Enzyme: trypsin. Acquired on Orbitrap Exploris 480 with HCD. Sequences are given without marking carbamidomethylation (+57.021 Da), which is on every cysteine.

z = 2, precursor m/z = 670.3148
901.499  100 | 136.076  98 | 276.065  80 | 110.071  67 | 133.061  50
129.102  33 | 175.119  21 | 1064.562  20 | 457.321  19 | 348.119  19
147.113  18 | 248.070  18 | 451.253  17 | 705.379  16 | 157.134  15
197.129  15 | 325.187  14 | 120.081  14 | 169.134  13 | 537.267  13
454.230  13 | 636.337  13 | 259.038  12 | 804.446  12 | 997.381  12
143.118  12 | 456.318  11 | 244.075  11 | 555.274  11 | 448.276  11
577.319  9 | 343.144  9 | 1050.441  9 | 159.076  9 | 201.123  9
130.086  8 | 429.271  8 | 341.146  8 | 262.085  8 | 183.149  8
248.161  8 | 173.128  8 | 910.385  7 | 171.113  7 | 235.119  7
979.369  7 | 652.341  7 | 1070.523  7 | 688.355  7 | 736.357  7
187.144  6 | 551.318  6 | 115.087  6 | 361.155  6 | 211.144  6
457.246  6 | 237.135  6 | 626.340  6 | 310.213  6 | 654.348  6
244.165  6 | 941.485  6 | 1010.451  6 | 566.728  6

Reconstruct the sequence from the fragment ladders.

For precursor m/z 670.3148 and charge 2+: neutral mass 1338.615 Da.

y series, read from the C-terminus, starting from water plus a proton (19.018):
y1 147.113: +128.095 = K
y2 248.161: +101.048 = T
y4 448.276: +200.115 = a gap consistent with L/I + S, or T + V
y5 577.319: +129.043 = E
y6 705.379: +128.060 = Q
y7 804.446: +99.067 = V
y8 901.499: +97.053 = P
y9 1064.562: +163.063 = Y
From the last y ion to the intact peptide (MH+): 275.06 = a gap consistent with C(+57.02) + D

Putting the steps together: <gap 275.06>YPVQE<gap 200.115>TK. This is not a full sequence.

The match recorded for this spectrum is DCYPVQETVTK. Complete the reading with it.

Gap 275.06 -> DC(cam) (275.058)
Gap 200.115 -> TV (200.116)
Calculated mass 1338.613 Da; observed 1338.615 Da.

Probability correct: 99%
Fragment matches: 129.10 = y_1-H2O; 130.09 = y_1-NH3; 136.08 = imm Y; 147.11 = y_1; 169.13 = internal PV-CO; 173.13 = internal TV-CO; 197.13 = internal PV; 201.12 = internal TV; 248.07 = a_2; 248.16 = y_2; 276.07 = b_2; 325.19 = internal PVQ; 448.28 = y_4; 451.25 = y_8++; 454.23 = internal PVQE; 555.27 = internal PVQET; 577.32 = y_5; 654.35 = internal PVQETV; 688.36 = y_6-NH3; 705.38 = y_6; 804.45 = y_7; 901.50 = y_8; 1064.56 = y_9